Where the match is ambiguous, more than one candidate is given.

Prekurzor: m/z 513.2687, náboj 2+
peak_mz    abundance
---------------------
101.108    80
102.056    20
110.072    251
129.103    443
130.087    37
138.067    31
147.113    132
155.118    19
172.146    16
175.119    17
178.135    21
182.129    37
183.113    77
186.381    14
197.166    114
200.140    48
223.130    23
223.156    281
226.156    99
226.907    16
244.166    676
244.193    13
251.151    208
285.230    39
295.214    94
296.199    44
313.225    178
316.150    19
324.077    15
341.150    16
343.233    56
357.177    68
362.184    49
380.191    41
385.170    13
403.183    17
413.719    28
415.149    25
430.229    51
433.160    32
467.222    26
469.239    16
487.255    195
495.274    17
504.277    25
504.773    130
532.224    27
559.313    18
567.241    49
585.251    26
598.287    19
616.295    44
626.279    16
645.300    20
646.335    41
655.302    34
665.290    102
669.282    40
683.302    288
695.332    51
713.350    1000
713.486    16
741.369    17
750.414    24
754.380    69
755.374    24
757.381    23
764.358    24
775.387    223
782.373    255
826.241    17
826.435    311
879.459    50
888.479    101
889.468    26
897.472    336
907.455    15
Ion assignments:
mz,ion
147.11,y1
244.17,y2
343.23,y3
559.31,y5
646.34,y6
775.39,y7
888.48,y8
251.15,b2
380.19,b3
467.22,b4
683.30,b6
782.37,b7
129.10,y1-H2O
130.09,y1-NH3
226.16,y2-H2O
757.38,y7-H2O
362.18,b3-H2O
665.29,b6-H2O
764.36,b7-H2O
223.16,a2
655.30,a6
754.38,a7
316.15,internal SEV
403.18,internal SSEV
433.16,internal ESSE
101.11,imm(K)
102.06,imm(E)
110.07,imm(H)
Top hit: HIESSEVPK
Confidence in the match: 99%
Error: +3.8 ppm | Bond coverage: 7 of 8 | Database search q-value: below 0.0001 | Neutral mass: 1024.523 Da

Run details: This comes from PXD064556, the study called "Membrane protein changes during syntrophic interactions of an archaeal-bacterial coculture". The study's record names Nitratidesulfovibrio vulgaris str. Hildenborough and Methanococcus maripaludis S2. The sample: material: whole cells; medium: CCMA medium, anaerobic, 37 °C; time: stationary phase. The digestion used trypsin. MS2 spectra: HCD, acquired on Orbitrap Exploris 480.